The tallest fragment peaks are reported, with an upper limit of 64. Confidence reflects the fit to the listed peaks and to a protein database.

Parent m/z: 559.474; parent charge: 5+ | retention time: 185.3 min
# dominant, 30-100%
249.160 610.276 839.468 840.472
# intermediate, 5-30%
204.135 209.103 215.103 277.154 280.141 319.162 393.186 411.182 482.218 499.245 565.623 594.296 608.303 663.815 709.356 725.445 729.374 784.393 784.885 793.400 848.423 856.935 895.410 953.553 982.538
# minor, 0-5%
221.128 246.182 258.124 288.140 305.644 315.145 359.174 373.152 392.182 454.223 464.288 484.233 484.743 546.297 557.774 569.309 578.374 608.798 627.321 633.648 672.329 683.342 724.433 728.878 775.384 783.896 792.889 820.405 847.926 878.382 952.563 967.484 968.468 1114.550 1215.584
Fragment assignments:
204.135 y(2) +GK
319.162 y(3) +D
569.309 y(5) +HL
683.342 y(6) +N
820.405 y(7) +H
967.484 y(8) +F
484.233 y(8)(2+)
1114.550 y(9) +F
557.774 y(9)(2+)
1215.584 y(10) +T
608.303 y(10)(2+)
672.329 y(11)(2+) +Q
728.878 y(12)(2+) +L
792.889 y(13)(2+) +Q
856.935 y(14)(2+) +Q
633.648 y(15)(3+) +W
209.103 b(2) +AH
280.141 b(3) +A
411.182 b(4) +M
482.218 b(5) +A
610.276 b(6) +Q
305.644 b(6)(2+)
709.356 b(7) +V
895.410 b(9) +DA
663.815 y(11)-NH3(2+)
783.896 y(13)-H2O(2+)
784.393 y(13)-NH3(2+)
847.926 y(14)-H2O(2+)
848.423 y(14)-NH3(2+)
878.382 b(9)-NH3
454.223 a(5)
215.103 VD internal
258.124 AW internal
315.145 WQ internal
373.152 DAW internal
ID: AHAMAQVDAWQQLQTFFHNHLDGK
Est. probability: 99%
Modified residues: none; Chemical formula: C125H181N37O35S; Calculated monoisotopic mass: 2792.3242 Da; Intensity explained: 46%; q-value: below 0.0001; Order taken from the database: A1-H2, D8-A9, H20-L21, G23-K24

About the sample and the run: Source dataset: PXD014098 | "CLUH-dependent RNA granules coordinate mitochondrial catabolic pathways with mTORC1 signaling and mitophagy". This one is from Mus musculus. The sample: material: primary hepatocytes; genotype: liver-specific Cluh knockout. Cleavage enzyme: trypsin. The spectra come from Q Exactive, and fragmentation was by HCD.